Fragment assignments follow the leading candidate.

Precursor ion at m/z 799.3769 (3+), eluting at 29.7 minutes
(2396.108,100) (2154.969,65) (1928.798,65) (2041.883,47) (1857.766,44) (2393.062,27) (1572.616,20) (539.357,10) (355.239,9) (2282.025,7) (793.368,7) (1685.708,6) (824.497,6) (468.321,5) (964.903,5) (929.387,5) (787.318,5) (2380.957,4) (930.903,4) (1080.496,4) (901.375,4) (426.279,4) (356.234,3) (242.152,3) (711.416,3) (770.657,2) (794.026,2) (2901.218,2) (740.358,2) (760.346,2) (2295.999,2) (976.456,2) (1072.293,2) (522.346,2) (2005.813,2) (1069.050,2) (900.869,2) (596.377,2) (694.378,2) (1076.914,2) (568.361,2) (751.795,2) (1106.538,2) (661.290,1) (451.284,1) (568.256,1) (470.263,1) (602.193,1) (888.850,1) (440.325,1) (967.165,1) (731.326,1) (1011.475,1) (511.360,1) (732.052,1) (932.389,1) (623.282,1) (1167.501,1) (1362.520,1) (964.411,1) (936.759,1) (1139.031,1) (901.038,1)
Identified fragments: b2 at 242.152 | b3 at 355.239 | a4 at 440.325 | b4 at 468.321 | a5 at 511.360 | b5 at 539.357 | b6 at 596.377 | int. C[Carbamidomethyl]YYD at 602.193 | y6 at 623.282 | b7-NH3 at 694.378 | b7 at 711.416 | y7 at 760.346 | precursor-H2O³⁺ at 793.368 | b8 at 824.497 | y15²⁺ at 900.869 | y16²⁺ at 929.387 | y17²⁺ at 964.903 | y13 at 1572.616 | y14 at 1685.708 | y16 at 1857.766 | y17 at 1928.798 | y18 at 2041.883 | y19 at 2154.969 | precursor at 2396.108
Sequences that fit:
- LQLLAGDIPNC[Carbamidomethyl]YYDHGSSNMK - very likely, 90%
Modified residues: carbamidomethylation on C11 | Monoisotopic mass: 2395.0937 Da | Error: +6.3 ppm | Cleavages seen: 9 of 20 | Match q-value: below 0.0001 | Residues the ladder does not order: L1-Q2, P9-D14, G16-K21

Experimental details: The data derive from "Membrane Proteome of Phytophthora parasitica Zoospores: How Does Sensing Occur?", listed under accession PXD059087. Sample origin: Phytophthora nicotianae. Recorded for this sample: material: zoospore flagella membrane fraction; time: zoospore stage; medium: V8 liquid medium, then 2% water agar for 7 days, zoospores released in water; extract: membrane-enriched (Mem-PER), SDS-PAGE gel band in-gel tryptic digest. Protease used: trypsin. Spectra from timsTOF Pro.